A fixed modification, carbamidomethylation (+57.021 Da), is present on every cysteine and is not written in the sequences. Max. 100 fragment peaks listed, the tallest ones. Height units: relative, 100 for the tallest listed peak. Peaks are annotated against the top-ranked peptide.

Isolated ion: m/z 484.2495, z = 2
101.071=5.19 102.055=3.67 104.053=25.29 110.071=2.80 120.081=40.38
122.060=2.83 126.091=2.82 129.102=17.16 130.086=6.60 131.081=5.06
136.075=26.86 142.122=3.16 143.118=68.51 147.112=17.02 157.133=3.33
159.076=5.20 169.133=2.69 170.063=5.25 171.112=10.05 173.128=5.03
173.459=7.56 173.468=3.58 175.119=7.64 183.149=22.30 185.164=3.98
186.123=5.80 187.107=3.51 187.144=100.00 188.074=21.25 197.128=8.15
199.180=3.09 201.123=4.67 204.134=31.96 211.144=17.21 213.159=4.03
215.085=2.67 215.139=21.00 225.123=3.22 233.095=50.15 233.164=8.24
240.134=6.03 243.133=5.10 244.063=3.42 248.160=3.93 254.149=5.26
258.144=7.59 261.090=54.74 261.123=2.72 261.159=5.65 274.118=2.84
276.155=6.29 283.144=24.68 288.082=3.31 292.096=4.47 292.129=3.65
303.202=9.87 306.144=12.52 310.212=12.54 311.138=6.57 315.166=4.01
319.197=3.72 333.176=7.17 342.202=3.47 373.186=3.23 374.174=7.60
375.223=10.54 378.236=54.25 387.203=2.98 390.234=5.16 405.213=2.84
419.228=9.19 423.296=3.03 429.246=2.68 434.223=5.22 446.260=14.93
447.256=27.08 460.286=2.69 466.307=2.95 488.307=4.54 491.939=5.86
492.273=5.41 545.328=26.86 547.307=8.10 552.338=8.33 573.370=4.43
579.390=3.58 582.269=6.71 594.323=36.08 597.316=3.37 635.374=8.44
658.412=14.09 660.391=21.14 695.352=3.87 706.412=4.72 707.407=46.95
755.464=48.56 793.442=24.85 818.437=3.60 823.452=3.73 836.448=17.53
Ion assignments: 261.09 = b2; 233.10 = a2; 707.41 = y7; 120.08 = Imm-F; 594.32 = y6; 204.13 = y2; 447.26 = y5; 104.05 = Imm-M; 836.45 = y8; 129.10 = y1-H2O; 147.11 = y1; 303.20 = y3; 374.17 = b3; 130.09 = y1-NH3; 186.12 = y2-H2O; 390.23 = y4; 102.06 = Imm-E; 292.13 = internal-FGS; 818.44 = y8-H2O; 187.11 = y2-NH3; 405.21 = internal-LFGS; 274.12 = internal-FGS-H2O; 429.25 = y5-H2O
Assignment: MELFGSVGK
Confidence: 0.99
Modifications: none; Matched intensity: 34%; Bonds covered: 8 of 8; Precursor neutral mass: 966.484 Da; Residues whose order the peaks leave open: none

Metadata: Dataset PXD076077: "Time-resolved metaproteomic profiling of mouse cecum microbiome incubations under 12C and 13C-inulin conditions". The digest was prepared with trypsin. Setup: Orbitrap Fusion, HCD.